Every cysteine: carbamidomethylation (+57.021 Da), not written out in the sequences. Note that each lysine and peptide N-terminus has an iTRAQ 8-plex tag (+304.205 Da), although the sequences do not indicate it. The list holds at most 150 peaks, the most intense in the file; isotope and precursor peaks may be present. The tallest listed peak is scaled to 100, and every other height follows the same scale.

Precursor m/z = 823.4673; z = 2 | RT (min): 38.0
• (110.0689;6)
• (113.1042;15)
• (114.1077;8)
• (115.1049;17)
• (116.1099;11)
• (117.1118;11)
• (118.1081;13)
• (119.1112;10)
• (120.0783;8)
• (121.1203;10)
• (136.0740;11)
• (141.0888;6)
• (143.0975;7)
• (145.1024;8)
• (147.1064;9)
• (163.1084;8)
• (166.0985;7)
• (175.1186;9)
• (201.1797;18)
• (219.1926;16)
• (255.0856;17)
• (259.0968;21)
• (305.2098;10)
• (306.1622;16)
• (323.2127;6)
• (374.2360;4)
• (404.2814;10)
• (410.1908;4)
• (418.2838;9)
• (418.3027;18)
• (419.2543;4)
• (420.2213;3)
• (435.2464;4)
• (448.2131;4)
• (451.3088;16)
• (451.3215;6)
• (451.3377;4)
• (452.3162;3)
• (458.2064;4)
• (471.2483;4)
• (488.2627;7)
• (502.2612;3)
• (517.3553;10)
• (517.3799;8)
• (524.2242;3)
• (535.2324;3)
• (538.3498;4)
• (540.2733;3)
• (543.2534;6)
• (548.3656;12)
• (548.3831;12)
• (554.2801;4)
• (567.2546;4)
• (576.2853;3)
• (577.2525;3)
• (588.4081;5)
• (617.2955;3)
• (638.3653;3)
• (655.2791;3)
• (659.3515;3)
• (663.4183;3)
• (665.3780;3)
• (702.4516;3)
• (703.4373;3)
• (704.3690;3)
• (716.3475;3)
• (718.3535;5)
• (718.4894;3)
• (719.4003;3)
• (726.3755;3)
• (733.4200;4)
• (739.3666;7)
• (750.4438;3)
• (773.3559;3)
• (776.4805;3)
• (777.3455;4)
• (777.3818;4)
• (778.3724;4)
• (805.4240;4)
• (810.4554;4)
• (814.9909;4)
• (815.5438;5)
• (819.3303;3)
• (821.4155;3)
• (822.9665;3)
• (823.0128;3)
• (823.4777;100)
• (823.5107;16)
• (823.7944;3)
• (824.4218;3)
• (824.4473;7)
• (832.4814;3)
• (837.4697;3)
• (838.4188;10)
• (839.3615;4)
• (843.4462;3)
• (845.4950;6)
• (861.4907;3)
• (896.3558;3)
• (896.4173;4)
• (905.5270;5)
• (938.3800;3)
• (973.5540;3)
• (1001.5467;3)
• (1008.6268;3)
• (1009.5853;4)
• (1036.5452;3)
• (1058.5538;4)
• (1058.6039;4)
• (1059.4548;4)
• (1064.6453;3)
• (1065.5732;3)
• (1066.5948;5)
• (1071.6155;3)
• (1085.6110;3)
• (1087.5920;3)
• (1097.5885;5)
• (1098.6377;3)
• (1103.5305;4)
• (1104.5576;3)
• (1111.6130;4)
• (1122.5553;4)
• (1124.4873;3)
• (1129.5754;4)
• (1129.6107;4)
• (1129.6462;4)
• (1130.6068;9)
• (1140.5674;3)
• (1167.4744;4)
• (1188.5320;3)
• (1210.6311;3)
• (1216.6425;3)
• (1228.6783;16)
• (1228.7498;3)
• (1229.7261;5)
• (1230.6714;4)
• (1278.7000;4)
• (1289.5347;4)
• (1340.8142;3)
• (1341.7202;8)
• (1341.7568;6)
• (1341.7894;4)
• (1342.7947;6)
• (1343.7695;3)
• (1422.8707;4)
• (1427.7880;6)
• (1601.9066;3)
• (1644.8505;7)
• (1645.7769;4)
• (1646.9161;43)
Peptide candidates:
* LVANLITEAGANR, probability 90%
PTMs: only the fixed ones; Precursor error: -16.1 ppm; Bonds covered: 10 of 12; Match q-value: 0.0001; Measured neutral mass: 1644.920 Da; Residues whose order the peaks leave open: G10-N12
Matched peaks:
  113.10 reporter
  114.11 reporter
  115.10 reporter
  116.11 reporter
  117.11 reporter
  118.11 reporter
  119.11 reporter
  121.12 reporter
  175.12 y1
  418.30 b1
  488.26 y5
  517.36 b2
  588.41 b3
  617.30 y6
  702.45 b4
  718.35 y7
  815.54 b5
  1058.55 y10
  1111.61 y11-H2O
  1129.61 y11
  1228.68 y12
  1229.73 b9

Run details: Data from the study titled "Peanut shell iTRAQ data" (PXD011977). Species sampled: Arachis hypogaea. Sample details: run type: fraction series; material: shell; extract: high-pH reversed-phase peptide fraction; itraq channels: mixed treatment conditions. The protease used was trypsin. Spectra were acquired on TripleTOF 5600.